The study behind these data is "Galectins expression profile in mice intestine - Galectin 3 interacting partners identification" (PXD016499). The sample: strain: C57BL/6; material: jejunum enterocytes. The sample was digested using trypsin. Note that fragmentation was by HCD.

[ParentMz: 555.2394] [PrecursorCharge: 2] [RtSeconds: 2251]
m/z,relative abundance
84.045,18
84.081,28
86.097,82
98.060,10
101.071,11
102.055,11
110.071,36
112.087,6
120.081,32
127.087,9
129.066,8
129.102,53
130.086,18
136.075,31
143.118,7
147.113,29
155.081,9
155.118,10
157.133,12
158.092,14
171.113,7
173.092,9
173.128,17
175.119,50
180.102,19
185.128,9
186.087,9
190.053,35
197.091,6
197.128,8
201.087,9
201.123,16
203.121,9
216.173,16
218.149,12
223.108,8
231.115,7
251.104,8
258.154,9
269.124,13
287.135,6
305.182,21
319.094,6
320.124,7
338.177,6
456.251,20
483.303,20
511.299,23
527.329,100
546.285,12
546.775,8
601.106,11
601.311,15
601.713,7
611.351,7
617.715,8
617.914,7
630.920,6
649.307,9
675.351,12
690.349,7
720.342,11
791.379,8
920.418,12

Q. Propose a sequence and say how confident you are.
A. [+42.0106]-M[+15.9949]EAANC[+57.0215]SLR
Certainty: 0.99
Other possibilities: n/a

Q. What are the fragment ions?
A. 84.045 is imm. E-H2O, 86.097 is imm. L/I, 102.055 is imm. E, 112.087 is imm. R-NH3, 158.092 is y1-NH3, 175.119 is y1, 190.053 is b1, 319.094 is b2, 649.307 is y5, 720.342 is y6, 791.379 is y7, 920.418 is y8

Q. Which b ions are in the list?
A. b1 and b2.

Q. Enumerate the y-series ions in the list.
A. y1, y5, y6, y7 and y8.